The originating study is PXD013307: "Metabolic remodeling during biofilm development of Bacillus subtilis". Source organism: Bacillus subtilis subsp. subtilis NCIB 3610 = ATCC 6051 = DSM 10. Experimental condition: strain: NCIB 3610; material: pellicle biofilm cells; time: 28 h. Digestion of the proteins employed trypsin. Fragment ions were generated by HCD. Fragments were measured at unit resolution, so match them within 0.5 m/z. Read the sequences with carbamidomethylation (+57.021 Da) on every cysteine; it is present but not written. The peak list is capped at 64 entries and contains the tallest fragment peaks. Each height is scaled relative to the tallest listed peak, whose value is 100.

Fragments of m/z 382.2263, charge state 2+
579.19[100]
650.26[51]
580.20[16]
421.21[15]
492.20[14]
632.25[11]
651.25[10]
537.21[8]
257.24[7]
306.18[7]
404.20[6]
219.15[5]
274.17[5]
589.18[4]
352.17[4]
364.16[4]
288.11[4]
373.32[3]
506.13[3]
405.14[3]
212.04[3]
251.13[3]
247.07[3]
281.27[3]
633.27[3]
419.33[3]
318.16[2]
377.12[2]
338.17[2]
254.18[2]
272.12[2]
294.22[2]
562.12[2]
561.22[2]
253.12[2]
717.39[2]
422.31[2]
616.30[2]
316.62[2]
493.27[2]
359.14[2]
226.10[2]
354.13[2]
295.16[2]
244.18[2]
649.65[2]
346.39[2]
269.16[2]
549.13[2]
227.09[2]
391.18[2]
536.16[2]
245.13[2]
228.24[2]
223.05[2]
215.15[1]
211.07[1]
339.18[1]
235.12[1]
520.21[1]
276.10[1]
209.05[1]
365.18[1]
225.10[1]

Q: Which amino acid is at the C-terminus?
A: R, that is, arginine.

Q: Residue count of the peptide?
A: It contains 7 residues.

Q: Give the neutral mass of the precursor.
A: 762.438 Da [(m/z − 1.00728) × 2].

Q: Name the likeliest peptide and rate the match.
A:
* LASAFVR (confident, 99%)

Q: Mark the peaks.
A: y2 274.17, y3 421.21, y4 492.20, y5 579.19, y6 650.26, b3 272.12, b6 589.18, y3-NH3 404.20, y6-H2O 632.25, y3 13C 422.31, y4 13C 493.27, y5 13C 580.20, y6 13C 651.25

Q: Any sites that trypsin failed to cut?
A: No missed sites.

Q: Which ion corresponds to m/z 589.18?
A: The ion b6 accounts for m/z 589.18: the first 6 residues (LASAFV), charge 1+.

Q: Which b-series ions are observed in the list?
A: b3 and b6.

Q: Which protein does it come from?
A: Putative metal-sulfur cluster biosynthesis proteins YuaD (yuaD, O32079), residues 146 to 152.